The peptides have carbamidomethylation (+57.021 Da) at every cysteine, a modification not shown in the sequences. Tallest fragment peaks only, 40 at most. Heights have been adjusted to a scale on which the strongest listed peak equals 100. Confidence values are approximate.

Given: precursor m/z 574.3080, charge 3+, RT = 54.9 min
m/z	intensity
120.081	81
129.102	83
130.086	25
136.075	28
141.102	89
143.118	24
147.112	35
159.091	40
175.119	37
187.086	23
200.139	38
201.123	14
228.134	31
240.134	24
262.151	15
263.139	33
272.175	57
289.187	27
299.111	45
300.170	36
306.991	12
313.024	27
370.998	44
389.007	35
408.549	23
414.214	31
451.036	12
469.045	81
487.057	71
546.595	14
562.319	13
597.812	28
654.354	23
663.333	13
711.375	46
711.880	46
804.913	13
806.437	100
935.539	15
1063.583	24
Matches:
#1 LWNLMEKPFSSVAAK 99%
Chemical formula: C80H125N19O21S
Monoisotopic mass: 1719.9018 Da
Mass error: +0.2 ppm
Bond coverage: 8 of 14
Protein: Potassium voltage-gated channel subfamily V member 2 (KCNV2, Q8TDN2)
Taxon: Homo sapiens
Order taken from the database: L1-W2, E6-K7, P8-F9, S10-V12
Ion assignments: [(147.112, "y1"), (289.187, "y3"), (562.319, "y6"), (806.437, "y8"), (1063.583, "y10"), (597.812, "y11 2+"), (654.354, "y12 2+"), (711.375, "y13 2+"), (300.170, "b2"), (414.214, "b3"), (129.102, "y1-H2O"), (130.086, "y1-NH3"), (200.139, "y2-H2O"), (201.123, "y2-NH3"), (272.175, "a2"), (120.081, "imm(F)"), (159.091, "imm(W)"), (711.880, "y13 2+ iso1")]

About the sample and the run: The sample was prepared from Homo sapiens. Proteins were digested with trypsin. Fragmentation type: HCD.